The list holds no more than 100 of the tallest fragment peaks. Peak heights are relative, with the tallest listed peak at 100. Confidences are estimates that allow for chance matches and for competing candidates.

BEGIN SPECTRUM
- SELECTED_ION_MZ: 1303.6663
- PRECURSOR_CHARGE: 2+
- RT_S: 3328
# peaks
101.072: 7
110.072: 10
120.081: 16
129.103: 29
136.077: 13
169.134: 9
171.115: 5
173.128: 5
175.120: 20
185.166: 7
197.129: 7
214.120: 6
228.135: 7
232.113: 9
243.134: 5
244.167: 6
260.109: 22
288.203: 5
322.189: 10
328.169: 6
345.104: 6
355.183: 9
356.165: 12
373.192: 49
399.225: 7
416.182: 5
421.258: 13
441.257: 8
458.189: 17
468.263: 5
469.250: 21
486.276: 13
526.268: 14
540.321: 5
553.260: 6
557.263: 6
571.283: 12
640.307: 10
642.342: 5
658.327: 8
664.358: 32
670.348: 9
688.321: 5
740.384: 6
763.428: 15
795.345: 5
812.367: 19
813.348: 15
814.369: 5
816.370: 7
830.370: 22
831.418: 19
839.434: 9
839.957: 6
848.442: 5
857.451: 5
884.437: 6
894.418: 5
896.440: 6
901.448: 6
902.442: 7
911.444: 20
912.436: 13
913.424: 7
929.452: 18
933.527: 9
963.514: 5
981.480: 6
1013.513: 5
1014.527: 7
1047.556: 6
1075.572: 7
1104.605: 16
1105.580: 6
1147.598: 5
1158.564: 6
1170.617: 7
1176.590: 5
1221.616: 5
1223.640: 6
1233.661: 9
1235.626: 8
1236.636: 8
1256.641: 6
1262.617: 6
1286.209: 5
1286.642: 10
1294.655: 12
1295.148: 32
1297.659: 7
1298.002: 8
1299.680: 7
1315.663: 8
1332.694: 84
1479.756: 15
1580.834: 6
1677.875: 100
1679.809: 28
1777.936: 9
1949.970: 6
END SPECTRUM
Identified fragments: 101.072 is a1; 120.081 is imm(F); 169.134 is internal VP-CO; 171.115 is internal LG; 175.120 is y1; 197.129 is internal VP; 232.113 is a2; 260.109 is b2; 322.189 is y2; 345.104 is internal GDGD; 355.183 is b3-H2O; 356.165 is b3-NH3; 373.192 is b3; 399.225 is internal LLGD; 421.258 is y3; 468.263 is b4-H2O; 469.250 is b4-NH3; 486.276 is b4; 526.268 is b5-NH3; 640.307 is b6-H2O; 658.327 is b6; 664.358 is y5; 740.384 is y13++; 763.428 is y6; 812.367 is b8-H2O; 813.348 is b8-NH3; 830.370 is b8; 839.434 is y15++; 901.448 is a9; 911.444 is b9-H2O; 929.452 is b9; 933.527 is y8; 1104.605 is y10; 1235.626 is y11; 1236.636 is y11 13C; 1294.655 is precursor-H2O++; 1295.148 is precursor-NH3++; 1315.663 is y12-NH3; 1332.694 is y12; 1479.756 is y13; 1580.834 is y14; 1677.875 is y15
Hits:
- QMLLGDGDVPTFPMGNGIVGWVFR, 0.90
Mods: none
Formula: C119H180N30O32S2
Precursor mass error: +13.8 ppm
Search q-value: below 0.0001
Measured neutral mass: 2605.318 Da
Residues the ladder does not order: Q1-M2, G5-D6, G7-D8, G15-N16, G17-I18, G20-W21

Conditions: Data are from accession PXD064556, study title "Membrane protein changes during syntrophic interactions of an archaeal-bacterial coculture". Species listed for the study: Nitratidesulfovibrio vulgaris str. Hildenborough and Methanococcus maripaludis S2. Experimental condition: material: whole cells; medium: CCMA medium, anaerobic, 37 °C; time: stationary phase. Proteolysis was carried out with trypsin. Setup: Orbitrap Exploris 480, HCD.